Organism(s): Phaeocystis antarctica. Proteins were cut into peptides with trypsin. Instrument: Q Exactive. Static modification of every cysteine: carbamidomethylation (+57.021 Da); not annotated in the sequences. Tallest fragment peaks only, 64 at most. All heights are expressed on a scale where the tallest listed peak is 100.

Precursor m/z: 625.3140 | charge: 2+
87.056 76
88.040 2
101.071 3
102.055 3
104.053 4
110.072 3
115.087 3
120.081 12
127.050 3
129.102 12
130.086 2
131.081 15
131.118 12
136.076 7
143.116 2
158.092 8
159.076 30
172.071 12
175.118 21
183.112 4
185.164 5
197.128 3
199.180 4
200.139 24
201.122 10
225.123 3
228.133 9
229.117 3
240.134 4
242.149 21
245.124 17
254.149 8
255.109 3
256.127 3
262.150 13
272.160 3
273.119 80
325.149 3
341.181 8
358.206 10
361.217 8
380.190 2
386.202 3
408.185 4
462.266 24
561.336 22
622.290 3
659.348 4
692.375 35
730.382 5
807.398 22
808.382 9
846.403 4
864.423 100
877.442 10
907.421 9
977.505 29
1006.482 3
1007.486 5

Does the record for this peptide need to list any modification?
No modification to report.

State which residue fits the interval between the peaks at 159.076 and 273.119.
Spacing 114.043 -> asparagine (N), residue mass 114.043.

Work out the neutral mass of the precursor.
Computed: 1248.613 Da. Method: (m/z − 1.00728) × 2.

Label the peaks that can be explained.
175.118 y1+ | 262.150 y2+ | 361.217 y3+ | 462.266 y4+ | 561.336 y5+ | 692.375 y6+ | 807.398 y7+ | 864.423 y8+ | 977.505 y9+ | 159.076 b2+ | 273.119 b3+ | 386.202 b4+ | 158.092 y1-NH3+ | 846.403 y8-H2O+ | 255.109 b3-H2O+ | 131.081 a2+ | 245.124 a3+ | 358.206 a4+ | 172.071 internal-GN | 183.112 internal-VT-H2O | 200.139 internal-NL-CO | 201.122 internal-VT | 228.133 internal-NL | 87.056 imm. N | 88.040 imm. D | 104.053 imm. M

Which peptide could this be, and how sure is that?
* TGNLGDMVTVSR (99%)

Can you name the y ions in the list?
y1, y2, y3, y4, y5, y6, y7, y8 and y9.

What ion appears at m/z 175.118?
That's y1+ at m/z 175.118, in other words the last residue (R), charge 1+.

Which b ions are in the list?
b2, b3 and b4.